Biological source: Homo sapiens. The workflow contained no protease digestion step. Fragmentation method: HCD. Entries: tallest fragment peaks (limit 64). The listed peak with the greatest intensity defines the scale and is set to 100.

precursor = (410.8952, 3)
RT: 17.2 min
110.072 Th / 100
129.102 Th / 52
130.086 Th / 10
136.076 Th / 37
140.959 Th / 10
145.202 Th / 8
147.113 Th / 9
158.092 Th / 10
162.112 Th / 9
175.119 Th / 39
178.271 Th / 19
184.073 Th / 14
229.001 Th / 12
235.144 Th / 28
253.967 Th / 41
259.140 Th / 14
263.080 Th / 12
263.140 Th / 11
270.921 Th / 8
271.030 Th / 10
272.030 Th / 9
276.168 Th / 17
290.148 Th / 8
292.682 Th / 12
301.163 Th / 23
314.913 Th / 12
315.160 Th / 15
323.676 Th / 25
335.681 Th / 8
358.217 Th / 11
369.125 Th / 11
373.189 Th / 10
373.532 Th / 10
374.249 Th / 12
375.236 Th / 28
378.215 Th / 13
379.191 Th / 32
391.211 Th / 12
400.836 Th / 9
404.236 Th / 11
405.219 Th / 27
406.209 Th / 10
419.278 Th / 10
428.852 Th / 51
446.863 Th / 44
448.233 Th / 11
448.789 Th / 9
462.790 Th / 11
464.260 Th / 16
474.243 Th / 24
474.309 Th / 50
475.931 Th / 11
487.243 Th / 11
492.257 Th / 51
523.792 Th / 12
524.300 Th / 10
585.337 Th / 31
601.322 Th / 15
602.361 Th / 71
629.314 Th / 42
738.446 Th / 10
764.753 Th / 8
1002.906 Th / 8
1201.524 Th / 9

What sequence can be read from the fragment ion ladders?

Precursor m/z = 410.8952, charge = 3+, neutral mass = 1229.664 Da.

y ladder from the C-terminus, baseline water + proton = 19.018:
y1 175.119: +156.101 = R
y2 276.168: +101.049 = T
y3 375.236: +99.068 = V
y4 474.309: +99.073 = V
y5 602.361: +128.052 = Q
The last y ion falls 628.31 short of MH+, which corresponds to an unresolved gap

b ions in order from the N-terminus, measured from a proton (1.007):
b 391.211: +390.204 = an unresolved gap
b 492.257: +101.046 = T
b 629.314: +137.057 = H

Sequence with mass gaps: [390.204 Da]THQVVTR.

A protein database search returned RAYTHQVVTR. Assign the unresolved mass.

390.204 = RAY (calculated 390.202)
The whole peptide comes to 1229.663 Da, against 1229.664 measured.

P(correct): 99%
Interpreted peaks:
* 110.072 = imm. H
* 602.361 = y_5
* 492.257 = b_4
* 474.309 = y_4
* 629.314 = b_5
* 175.119 = y_1
* 136.076 = imm. Y
* 379.191 = b_6²⁺
* 585.337 = y_5-NH3
* 375.236 = y_3
* 405.219 = parent-NH3³⁺
* 474.243 = b_4-H2O
* 276.168 = y_2
* 464.260 = a_4
* 601.322 = a_5
* 315.160 = b_5²⁺
* 259.140 = y_2-NH3
* 391.211 = b_3
* 292.682 = y_5-H2O²⁺
* 158.092 = y_1-NH3